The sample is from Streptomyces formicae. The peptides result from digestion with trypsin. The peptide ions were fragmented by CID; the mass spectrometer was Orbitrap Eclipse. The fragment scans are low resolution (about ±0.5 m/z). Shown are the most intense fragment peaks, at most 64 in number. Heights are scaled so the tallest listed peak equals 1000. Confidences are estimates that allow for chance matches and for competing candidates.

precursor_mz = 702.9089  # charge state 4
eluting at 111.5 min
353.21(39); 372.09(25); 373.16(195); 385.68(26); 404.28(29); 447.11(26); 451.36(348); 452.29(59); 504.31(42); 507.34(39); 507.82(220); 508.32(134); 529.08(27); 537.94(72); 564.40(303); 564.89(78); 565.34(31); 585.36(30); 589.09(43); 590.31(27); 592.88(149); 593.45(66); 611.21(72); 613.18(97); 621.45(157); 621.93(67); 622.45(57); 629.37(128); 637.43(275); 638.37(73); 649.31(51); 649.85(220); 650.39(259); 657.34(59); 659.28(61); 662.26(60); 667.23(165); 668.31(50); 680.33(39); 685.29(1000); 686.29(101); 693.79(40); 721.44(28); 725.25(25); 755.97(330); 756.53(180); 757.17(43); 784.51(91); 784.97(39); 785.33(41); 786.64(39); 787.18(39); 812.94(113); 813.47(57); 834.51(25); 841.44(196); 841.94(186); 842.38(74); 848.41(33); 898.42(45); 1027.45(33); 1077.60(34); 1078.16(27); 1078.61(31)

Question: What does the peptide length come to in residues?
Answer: Residue count: 22.

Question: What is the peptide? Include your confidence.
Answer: (tmtpro)-VPESAIILGGGVIGVEFASAWK(tmtpro)
ID confidence: 99%

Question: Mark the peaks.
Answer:
ion	m/z
y1	451.36
y2	637.43
y13 2+	812.94
y14 2+	841.44
b1	404.28
b8 2+	564.40
b9 2+	592.88
y8 2+ or b10 2+	621.45
b11 2+ or y9 2+	649.85
y11 2+ or b13 2+	755.97
y12 2+ or b14 2+	784.51
y1 isotope	452.29
y2 isotope	638.37

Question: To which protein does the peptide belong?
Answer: Dihydrolipoyl dehydrogenase (KY5_2165, A0A291Q6R6), residues 171 to 192.

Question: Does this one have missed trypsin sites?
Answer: Missed sites: 0.

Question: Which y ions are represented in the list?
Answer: y1, y2, y13 and y14.

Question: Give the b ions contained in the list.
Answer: b1, b8 and b9.